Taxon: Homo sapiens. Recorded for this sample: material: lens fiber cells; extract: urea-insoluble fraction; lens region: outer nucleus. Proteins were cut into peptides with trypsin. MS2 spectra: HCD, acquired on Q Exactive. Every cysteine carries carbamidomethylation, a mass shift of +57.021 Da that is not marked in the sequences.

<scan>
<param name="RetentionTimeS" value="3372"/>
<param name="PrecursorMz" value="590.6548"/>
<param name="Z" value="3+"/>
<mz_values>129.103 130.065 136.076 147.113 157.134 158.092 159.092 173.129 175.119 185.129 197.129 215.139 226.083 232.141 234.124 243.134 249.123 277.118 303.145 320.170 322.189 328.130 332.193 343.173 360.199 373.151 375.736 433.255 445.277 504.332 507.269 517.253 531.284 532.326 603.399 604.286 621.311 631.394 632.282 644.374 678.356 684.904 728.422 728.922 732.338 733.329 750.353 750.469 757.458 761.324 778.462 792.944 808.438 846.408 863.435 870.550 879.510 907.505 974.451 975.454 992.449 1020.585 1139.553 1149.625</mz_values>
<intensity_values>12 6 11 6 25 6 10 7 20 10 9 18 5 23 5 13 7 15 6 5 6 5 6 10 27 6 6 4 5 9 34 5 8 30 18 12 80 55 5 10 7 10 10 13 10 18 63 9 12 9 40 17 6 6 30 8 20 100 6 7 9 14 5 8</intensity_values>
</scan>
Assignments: 175.119 -> y_1 +R, 232.141 -> y_2 +G, 360.199 -> y_3 +Q, 507.269 -> y_4 +F, 621.311 -> y_5 +N, 750.353 -> y_6 +E, 863.435 -> y_7 +L, 1139.553 -> y_9 +FE, 320.170 -> b_2 +YR, 433.255 -> b_3 +L, 532.326 -> b_4 +V, 631.394 -> b_5 +V, 778.462 -> b_6 +F, 907.505 -> b_7 +E, 1020.585 -> b_8 +L, 1149.625 -> b_9 +E, 158.092 -> y_1-NH3, 343.173 -> y_3-NH3, 604.286 -> y_5-NH3, 732.338 -> y_6-H2O, 733.329 -> y_6-NH3, 846.408 -> y_7-NH3, 975.454 -> y_8-NH3, 303.145 -> b_2-NH3, 504.332 -> a_4, 603.399 -> a_5, 750.469 -> a_6, 879.510 -> a_7, 215.139 -> internal EL-CO, 243.134 -> internal EL, 249.123 -> internal FE-CO, 277.118 -> internal FE, 136.076 -> Imm-Y
Hits: {"YRLVVFELENFQGR": "99%"}
Elemental formula: C82H124N22O22
Intensity explained: 74%
Backbone bonds with an ion: 12 of 13
Source protein: Beta-crystallin B1 (CRYBB1, P53674)
Protein positions: 59-72
Species: Homo sapiens